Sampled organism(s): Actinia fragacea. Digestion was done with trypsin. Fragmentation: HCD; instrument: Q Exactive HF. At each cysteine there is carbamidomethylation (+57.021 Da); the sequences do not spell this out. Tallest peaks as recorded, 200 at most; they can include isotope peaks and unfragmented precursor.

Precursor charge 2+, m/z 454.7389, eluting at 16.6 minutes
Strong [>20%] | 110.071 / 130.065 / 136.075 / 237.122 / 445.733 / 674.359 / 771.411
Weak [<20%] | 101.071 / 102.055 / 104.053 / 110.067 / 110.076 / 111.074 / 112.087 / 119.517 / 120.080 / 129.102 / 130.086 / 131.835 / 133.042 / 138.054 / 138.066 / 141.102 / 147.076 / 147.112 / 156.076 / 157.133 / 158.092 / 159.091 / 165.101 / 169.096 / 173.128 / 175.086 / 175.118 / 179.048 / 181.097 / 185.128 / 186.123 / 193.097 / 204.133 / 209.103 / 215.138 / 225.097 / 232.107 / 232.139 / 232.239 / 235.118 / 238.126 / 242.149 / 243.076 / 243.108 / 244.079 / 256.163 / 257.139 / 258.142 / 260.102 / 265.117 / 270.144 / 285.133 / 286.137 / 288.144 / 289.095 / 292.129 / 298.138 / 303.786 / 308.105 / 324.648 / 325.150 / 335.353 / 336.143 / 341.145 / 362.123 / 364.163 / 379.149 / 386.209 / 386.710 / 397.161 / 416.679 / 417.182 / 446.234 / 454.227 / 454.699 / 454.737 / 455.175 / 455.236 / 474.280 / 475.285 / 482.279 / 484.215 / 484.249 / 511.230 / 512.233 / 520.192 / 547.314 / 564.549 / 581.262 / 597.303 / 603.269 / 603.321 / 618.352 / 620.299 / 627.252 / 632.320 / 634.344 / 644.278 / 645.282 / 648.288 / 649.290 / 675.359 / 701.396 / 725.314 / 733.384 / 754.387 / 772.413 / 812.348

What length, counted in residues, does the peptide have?
It contains 7 residues.

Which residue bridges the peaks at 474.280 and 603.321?
For a gap of 129.041, the match is glutamate (E), with residue mass 129.043.

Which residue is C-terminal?
Arginine, i.e. R.

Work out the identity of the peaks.
y1 +R = 175.118; y3 +WI = 474.280; y4 +E = 603.321; y5 +A = 674.359; y6 +P = 771.411; y6++ = 386.209; b2 +HP = 235.118; y1-NH3 = 158.092; y6-NH3 = 754.387; b3-H2O = 288.144; b4-H2O = 417.182; b5-H2O = 603.269; precursor-H2O++ = 445.733; precursor++ = 454.737; int(PA-CO) = 141.102; int(PA) = 169.096; int(PAE) = 298.138; int(PAEW) = 484.215; int(PAEWI) = 597.303; imm(E) = 102.055; imm(H) = 110.071; imm(R-NH3) = 112.087; imm(W) = 159.091; imm(H) 13C = 111.074; y6++ 13C = 386.710; precursor-H2O++ 13C = 446.234; precursor++ 13C = 455.236; y3 13C = 475.285; y5 13C = 675.359; y6 13C = 772.413

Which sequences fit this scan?
HPAEWIR (95%)